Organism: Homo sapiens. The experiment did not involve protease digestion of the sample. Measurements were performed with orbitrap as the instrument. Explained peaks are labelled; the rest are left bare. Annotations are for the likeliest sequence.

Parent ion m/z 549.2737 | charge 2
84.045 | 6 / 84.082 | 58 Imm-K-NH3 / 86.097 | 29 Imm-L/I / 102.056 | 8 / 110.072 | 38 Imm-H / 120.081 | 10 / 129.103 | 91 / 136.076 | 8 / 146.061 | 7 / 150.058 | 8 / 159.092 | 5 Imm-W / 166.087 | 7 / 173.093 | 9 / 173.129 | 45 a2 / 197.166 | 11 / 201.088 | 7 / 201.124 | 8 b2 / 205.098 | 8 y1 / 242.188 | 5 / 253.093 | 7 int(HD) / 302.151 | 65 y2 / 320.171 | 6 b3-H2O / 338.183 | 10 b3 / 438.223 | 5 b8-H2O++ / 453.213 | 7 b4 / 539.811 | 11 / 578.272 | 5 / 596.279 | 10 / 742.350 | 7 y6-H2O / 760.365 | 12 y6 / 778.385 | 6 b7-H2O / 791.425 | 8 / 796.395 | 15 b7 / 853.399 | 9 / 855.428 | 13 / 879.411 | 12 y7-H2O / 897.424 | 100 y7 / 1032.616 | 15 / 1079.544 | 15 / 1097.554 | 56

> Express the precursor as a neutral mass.
1096.533 Da, obtained as 2 × (m/z − 1.00728).

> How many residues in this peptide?
It has 9 residues.

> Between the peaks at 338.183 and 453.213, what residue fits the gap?
Delta = 115.030; match: aspartate (D) (residue mass 115.027).

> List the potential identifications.
SIHDKNTPW
Reliability: 99%

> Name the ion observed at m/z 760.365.
That peak, m/z 760.365, is y6: the last 6 residues (DKNTPW), charge 1+.

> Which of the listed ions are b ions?
b2, b3, b4 and b7.